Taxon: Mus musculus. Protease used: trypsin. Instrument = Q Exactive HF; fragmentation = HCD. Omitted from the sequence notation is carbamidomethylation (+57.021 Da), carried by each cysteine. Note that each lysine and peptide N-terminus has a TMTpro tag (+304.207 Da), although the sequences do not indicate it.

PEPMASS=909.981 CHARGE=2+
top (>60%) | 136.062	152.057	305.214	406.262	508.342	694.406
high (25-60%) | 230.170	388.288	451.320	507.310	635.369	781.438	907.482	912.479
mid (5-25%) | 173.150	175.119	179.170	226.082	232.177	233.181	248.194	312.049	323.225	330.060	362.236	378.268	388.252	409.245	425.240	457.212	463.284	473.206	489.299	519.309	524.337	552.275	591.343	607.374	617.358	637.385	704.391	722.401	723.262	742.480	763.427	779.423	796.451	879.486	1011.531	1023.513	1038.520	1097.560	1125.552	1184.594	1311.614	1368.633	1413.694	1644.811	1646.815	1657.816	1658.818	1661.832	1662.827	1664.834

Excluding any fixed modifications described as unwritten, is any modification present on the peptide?
No modification to report.

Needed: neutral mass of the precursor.
A neutral mass of 1817.947 Da follows from (m/z − 1.00728) × 2.

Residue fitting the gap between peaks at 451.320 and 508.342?
Observed difference: 57.022. Matching residue: glycine (G). Residue mass: 57.021.

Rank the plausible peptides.
TTQSGQMSGEGK
Certainty: 0.99

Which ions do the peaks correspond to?
mz,ion
508.342,y2
406.262,b1
694.406,y4
305.214,whole tag
907.482,b6
451.320,y1
635.369,b3
781.438,y5
507.310,b2
912.479,y6
1097.560,y8
722.401,b4
1038.520,b7
1184.594,y9
378.268,a1
1311.614,b10
489.299,b2-18
779.423,b5
1125.552,b8
637.385,y3
607.374,a3
1413.694,y11
879.486,a6
617.358,b3-18
1023.513,y7-17
704.391,b4-18
1368.633,b11
763.427,y5-18